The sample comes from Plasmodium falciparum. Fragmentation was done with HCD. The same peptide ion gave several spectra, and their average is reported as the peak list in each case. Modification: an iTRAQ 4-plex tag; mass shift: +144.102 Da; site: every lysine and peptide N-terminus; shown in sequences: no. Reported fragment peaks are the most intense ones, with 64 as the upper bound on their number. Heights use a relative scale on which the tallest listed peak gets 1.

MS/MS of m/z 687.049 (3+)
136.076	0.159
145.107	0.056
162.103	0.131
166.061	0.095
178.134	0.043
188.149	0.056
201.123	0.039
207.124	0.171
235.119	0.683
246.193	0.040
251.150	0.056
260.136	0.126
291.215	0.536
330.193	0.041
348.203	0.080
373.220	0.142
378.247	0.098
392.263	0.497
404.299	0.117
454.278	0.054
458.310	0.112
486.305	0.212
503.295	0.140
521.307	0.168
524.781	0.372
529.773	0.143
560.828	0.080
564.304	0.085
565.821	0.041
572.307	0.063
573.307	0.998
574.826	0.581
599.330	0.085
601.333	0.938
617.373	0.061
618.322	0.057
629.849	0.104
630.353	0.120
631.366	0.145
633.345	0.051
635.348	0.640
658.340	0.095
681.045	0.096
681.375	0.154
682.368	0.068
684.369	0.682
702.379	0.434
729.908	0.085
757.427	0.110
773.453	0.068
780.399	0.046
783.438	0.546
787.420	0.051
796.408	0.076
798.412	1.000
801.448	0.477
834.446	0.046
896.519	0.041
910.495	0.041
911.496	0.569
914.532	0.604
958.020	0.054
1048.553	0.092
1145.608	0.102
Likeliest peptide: DLLDTVLPHLYNETK [very strong]
Formula: C88[13C]6H151N21[15N]2O28
Calculated monoisotopic mass: 2058.1241 Da
Bonds covered: 14 of 14
Order not fixed by the main ion series: none
Peaks accounted for: 136.076: Imm-Y, 145.107: tag ion, 201.123: internal TV, 207.124: internal PH-CO, 235.119: internal PH, 251.150: internal HL, 260.136: b1, 291.215: y1, 348.203: internal LPH, 373.220: b2, 392.263: y2, 458.310: a3, 486.305: b3, 503.295: y3-H2O, 521.307: y3, 524.781: y7++, 564.304: y8-H2O++, 565.821: b9-H2O++, 573.307: y8++, 574.826: b9++, 601.333: b4, 618.322: y4-NH3, 629.849: y9++, 630.353: y9++ isotope, 631.366: b10++, 635.348: y4, 681.045: parent-H2O+++, 681.375: parent-NH3+++, 684.369: b5-H2O, 702.379: b5, 729.908: y11++, 773.453: a6, 780.399: y5-H2O, 783.438: b6-H2O, 787.420: y12++, 798.412: y5, 801.448: b6, 834.446: b13++, 896.519: b7-H2O, 911.496: y6, 914.532: b7, 1048.553: y7, 1145.608: y8